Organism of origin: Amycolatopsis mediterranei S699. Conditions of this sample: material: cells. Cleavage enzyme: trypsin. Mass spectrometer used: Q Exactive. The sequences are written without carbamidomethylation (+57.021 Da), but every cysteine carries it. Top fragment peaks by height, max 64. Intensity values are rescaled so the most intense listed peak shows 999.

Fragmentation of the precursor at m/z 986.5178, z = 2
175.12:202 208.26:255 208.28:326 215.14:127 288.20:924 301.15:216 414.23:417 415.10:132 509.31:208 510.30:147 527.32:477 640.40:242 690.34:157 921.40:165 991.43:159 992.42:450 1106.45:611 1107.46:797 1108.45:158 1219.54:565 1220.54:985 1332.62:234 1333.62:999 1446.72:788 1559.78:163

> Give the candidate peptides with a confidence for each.
ITAQLLLLDADDAESDIR
Confidence in the match: very strong

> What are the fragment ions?
| m/z | ion |
|---|---|
| 175.12 | y1 |
| 288.20 | y2 |
| 690.34 | y6 |
| 991.43 | y9 |
| 1106.45 | y10 |
| 1219.54 | y11 |
| 1332.62 | y12 |
| 215.14 | b2 |
| 414.23 | b4 |
| 527.32 | b5 |
| 640.40 | b6 |
| 509.31 | b5-H2O |
| 510.30 | b5-NH3 |
| 301.15 | internal-TAQ |
| 1107.46 | y10 iso1 |

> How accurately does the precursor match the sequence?
Error in ppm: +2.5 (calculated m/z 986.5153).

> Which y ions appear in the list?
y1, y2, y6, y9, y10, y11 and y12.